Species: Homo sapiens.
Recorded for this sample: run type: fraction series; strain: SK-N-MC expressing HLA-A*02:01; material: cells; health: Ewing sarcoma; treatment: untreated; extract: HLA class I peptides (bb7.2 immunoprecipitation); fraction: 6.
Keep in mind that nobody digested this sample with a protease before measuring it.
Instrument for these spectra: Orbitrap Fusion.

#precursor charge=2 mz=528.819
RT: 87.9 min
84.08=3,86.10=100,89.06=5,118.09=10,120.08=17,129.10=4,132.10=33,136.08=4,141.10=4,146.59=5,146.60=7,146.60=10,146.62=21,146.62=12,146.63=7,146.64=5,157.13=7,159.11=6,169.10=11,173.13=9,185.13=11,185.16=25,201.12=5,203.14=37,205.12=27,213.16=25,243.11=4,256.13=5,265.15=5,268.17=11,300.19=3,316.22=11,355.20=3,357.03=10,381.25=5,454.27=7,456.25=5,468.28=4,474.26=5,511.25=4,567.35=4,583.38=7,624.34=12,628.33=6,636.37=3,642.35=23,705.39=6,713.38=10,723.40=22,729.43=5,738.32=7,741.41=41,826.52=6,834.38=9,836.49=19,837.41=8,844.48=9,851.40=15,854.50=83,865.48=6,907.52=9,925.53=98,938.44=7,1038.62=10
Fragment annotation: 86.10 = immonium L/I, 925.53 = b10, 854.50 = b9, 741.41 = b8, 203.14 = y2, 132.10 = y1, 185.16 = a2, 213.16 = b2, 642.35 = b7, 723.40 = b8-18, 836.49 = b9-18, 624.34 = b7-18, 316.22 = y3, 185.13 = y2-18, 169.10 = internal-PA, 268.17 = internal-PAV, 844.48 = y9, 173.13 = internal-LS-28, 907.52 = b10-18, 583.38 = y6, 474.26 = b5, 201.12 = internal-LS, 456.25 = b5-18, 256.13 = internal-SPA, 381.25 = internal-PAVL, 141.10 = internal-PA-28, 355.20 = internal-SPAV, 300.19 = b3
Leading candidate: VLSSSPAVLAL
Confidence in the match: 0.99
Elemental formula: C48H85N11O15; Explained intensity: 69%; Bonds covered: 7 of 10; From protein: DNA-dependent protein kinase catalytic subunit (PRKDC, P78527); Residues: 43-53; Species: Homo sapiens